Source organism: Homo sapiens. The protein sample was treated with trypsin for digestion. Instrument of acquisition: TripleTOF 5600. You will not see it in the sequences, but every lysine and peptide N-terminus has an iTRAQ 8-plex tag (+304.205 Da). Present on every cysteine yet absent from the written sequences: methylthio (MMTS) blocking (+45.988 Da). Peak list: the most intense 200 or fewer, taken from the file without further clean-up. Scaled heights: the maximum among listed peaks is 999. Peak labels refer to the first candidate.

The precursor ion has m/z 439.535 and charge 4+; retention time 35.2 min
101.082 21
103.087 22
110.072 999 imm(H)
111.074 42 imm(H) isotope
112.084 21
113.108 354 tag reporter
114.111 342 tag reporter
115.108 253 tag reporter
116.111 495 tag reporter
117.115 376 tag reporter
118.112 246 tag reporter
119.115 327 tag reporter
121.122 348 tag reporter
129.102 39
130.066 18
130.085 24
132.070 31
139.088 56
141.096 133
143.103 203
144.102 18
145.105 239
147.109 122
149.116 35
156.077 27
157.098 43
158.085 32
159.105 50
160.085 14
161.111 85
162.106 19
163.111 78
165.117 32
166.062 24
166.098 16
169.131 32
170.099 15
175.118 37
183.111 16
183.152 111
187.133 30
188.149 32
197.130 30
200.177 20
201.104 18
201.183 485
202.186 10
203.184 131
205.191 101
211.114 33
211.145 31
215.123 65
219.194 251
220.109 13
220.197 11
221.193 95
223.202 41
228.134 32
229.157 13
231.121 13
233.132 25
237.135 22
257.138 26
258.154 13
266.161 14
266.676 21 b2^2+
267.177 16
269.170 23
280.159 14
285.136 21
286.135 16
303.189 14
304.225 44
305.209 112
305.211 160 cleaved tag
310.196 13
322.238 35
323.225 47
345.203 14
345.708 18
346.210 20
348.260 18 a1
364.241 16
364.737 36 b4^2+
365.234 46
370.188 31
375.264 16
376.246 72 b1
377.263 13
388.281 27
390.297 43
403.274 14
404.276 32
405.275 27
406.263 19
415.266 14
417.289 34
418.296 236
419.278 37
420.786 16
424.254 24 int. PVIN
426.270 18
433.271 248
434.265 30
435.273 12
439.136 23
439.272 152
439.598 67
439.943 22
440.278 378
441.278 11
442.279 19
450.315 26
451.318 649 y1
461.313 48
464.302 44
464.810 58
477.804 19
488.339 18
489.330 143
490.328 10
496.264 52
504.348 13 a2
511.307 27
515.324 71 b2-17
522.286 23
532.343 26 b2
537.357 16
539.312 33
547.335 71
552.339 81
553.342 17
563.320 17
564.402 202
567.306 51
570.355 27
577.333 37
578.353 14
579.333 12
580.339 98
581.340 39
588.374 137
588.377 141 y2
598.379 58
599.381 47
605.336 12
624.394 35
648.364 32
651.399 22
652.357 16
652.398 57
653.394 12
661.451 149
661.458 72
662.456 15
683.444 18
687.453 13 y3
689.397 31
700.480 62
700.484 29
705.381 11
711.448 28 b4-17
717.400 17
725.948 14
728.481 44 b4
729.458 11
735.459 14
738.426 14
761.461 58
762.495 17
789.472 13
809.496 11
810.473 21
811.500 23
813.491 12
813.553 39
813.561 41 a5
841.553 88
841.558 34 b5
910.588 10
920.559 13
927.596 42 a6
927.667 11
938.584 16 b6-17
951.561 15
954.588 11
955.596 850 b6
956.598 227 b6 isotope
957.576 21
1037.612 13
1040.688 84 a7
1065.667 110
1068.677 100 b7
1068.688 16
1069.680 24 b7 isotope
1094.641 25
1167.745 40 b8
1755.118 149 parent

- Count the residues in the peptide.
  It has 10 residues.

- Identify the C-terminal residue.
  Lysine, symbol K.

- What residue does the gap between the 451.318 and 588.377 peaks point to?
  A residue mass of 137.059, that of histidine (H), matches the observed gap of 137.059.

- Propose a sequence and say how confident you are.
  ARPVINIVHK
Conf.: 0.99
Close rivals: none

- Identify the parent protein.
  Integrin alpha-3 (ITGA3, P26006), residues 462 to 471.

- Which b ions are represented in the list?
  b1, b2, b4, b5, b6, b7 and b8.

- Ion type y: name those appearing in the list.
  y1, y2 and y3.

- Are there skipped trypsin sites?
  No site was missed.